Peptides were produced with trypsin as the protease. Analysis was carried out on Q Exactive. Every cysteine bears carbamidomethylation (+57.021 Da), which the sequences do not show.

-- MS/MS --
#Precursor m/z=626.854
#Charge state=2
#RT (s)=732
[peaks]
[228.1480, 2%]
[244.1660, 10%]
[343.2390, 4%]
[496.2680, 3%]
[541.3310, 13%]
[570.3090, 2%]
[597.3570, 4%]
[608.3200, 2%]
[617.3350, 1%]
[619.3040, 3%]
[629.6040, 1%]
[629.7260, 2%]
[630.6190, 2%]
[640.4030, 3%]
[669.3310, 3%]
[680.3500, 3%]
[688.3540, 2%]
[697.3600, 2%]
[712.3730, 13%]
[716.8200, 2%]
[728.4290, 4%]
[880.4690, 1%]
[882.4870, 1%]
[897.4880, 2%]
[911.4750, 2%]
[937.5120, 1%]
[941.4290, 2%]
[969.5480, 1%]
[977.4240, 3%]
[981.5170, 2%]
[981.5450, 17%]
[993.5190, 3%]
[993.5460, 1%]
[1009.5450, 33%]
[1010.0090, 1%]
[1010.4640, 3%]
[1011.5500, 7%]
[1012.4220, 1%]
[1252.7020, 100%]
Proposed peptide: LQAAGRDPTVPK
Confidence in the match: 99%
Other candidates: none found
Chemical formula: C54H93N17O17
Bonds covered: 6 of 11
From protein: Mitochondrial substrate carrier protein (CHLRE_15g641200v5, A8JHJ5)
Organism: Chlamydomonas reinhardtii
Fragment ions: y2 244.17, y3 343.24, y5 541.33, y10 1011.55, y11++ 570.31, b6 597.36, b7 712.37, b10 1009.55, y10-H2O 993.55, b10-H2O++ 496.27, a10 981.55, prec 1252.70